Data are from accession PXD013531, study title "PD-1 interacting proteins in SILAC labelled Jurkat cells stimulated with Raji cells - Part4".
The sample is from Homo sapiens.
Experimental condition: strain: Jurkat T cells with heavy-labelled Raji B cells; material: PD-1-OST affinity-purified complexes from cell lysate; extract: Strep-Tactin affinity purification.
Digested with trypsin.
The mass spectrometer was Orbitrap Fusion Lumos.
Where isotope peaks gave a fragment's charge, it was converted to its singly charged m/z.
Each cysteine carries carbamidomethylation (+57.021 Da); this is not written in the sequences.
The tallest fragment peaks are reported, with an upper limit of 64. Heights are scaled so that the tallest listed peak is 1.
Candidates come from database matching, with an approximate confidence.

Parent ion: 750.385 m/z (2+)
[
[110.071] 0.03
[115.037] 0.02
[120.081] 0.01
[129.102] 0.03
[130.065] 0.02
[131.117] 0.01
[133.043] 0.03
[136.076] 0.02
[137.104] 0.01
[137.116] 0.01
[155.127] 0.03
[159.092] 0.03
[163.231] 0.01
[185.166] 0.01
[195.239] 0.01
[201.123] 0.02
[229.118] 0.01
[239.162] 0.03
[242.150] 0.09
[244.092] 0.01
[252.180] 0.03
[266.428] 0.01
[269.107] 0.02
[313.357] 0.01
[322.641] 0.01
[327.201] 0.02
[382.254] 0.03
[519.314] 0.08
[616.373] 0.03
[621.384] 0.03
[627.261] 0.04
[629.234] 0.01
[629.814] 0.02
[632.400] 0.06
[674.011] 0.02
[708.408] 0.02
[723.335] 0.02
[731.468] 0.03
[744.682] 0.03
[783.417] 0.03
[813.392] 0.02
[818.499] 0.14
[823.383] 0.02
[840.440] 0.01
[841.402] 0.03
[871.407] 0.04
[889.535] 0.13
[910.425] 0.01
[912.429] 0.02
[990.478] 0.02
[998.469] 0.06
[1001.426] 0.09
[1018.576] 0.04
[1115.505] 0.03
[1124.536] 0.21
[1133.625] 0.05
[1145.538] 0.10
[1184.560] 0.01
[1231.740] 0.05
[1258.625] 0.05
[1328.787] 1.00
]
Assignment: LQLFGQDFSHAAR(+10) [75%]
Ion assignments: 327.201 is y3 +AAR(+10), 813.392 is y7, 998.469 is y9 +GQ, 1145.538 is y10 +F, 1258.625 is y11 +L, 629.814 is y11 2+, 242.150 is b2 +LQ, 110.071 is H immonium, 120.081 is F immonium